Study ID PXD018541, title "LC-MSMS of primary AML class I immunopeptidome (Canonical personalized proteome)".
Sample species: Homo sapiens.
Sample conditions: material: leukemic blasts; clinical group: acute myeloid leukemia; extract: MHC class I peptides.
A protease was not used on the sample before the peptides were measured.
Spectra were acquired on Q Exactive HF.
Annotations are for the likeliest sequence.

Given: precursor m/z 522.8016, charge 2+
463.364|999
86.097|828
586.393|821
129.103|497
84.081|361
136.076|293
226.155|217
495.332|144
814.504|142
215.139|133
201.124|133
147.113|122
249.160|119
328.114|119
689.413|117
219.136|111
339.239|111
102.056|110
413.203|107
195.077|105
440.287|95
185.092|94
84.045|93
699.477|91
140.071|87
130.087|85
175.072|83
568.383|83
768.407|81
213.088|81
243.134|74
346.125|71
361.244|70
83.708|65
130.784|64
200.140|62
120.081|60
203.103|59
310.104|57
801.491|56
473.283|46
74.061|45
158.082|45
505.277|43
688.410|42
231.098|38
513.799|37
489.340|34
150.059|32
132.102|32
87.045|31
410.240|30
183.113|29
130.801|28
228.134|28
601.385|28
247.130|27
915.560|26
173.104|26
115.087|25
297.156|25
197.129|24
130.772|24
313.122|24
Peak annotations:
m/z 74.061: imm. T
m/z 84.045: imm. E-H2O
m/z 84.081: imm. K-NH3
m/z 86.097: imm. L/I
m/z 102.056: a1+
m/z 129.103: y1-H2O+
m/z 130.087: y1-NH3+
m/z 147.113: y1+
m/z 203.103: a2+
m/z 213.088: b2-H2O+
m/z 231.098: b2+
m/z 328.114: b3-H2O+
m/z 339.239: int(IPK)
m/z 346.125: b3+
m/z 361.244: y3+
m/z 440.287: int(PKIT)
m/z 489.340: y4+
m/z 513.799: p-H2O++
m/z 568.383: y5-H2O+
m/z 586.393: y5+
m/z 699.477: y6+
m/z 814.504: y7+
m/z 915.560: y8+
First choice: ETDIPKITK
Assignment confidence: secure
Mods: none; Formula: C46H81N11O16; Monoisotopic mass: 1043.5863 Da; Intensity explained: 51%; Bonds covered: 7 of 8; Protein: Centrosomal protein of 295 kDa (CEP295, Q9C0D2); Position in protein: 2353-2361; Protein's organism: Homo sapiens; Neutral mass: 1043.589 Da